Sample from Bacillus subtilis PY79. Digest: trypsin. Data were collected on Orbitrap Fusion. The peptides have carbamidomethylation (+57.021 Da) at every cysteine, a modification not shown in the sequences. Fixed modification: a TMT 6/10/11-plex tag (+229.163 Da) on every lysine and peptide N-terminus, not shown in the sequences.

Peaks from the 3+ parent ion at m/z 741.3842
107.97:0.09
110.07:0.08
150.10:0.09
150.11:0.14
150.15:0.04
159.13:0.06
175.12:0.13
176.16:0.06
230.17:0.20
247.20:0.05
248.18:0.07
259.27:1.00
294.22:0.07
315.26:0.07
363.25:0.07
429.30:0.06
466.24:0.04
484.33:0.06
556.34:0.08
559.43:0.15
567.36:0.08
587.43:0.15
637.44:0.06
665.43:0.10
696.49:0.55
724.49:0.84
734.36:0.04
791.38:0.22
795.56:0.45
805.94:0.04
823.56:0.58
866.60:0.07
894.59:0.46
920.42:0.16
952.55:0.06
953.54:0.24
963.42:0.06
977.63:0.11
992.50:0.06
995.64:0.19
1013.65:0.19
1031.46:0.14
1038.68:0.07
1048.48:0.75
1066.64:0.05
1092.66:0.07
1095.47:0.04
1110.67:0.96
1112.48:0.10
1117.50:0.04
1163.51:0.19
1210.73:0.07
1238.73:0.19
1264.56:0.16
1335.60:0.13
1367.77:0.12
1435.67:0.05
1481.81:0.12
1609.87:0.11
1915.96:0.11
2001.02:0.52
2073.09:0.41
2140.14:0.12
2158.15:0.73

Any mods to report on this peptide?
Yes. Reportable: deamidation on N6 and oxidation on M12.

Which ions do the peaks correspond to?
y_1 = 175.12 | y_3 = 466.24 | y_9 = 1112.48 | b_1 = 587.43 | b_1^2 = 294.22 | b_2 = 724.49 | b_3 = 823.56 | b_4 = 894.59 | b_5 = 995.64 | b_6 = 1110.67 | b_7 = 1238.73 | b_8 = 1367.77 | b_10 = 1481.81 | b_11 = 1609.87 | y_6-64 = 734.36 | y_7-64 = 791.38 | y_8-64 = 920.42 | y_9-64 = 1048.48 | y_10-64 = 1163.51 | y_11-64 = 1264.56 | y_12-64 = 1335.60 | b_5-18 = 977.63 | b_6-18 = 1092.66 | a_1 = 559.43 | a_2 = 696.49 | a_3 = 795.56 | a_4 = 866.60 | a_7 = 1210.73 | immonium H = 110.07 | cleaved tag = 230.17

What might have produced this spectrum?
KHVATN[Deamidated]QEGGQM[Oxidation]QYR
Certainty: secure, 99%

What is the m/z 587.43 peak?
m/z 587.43 corresponds to b_1, i.e. the first residue (K), charge 1+.

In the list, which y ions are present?
y1, y3 and y9.

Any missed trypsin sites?
The chain stayed uncut after K1, which makes 1.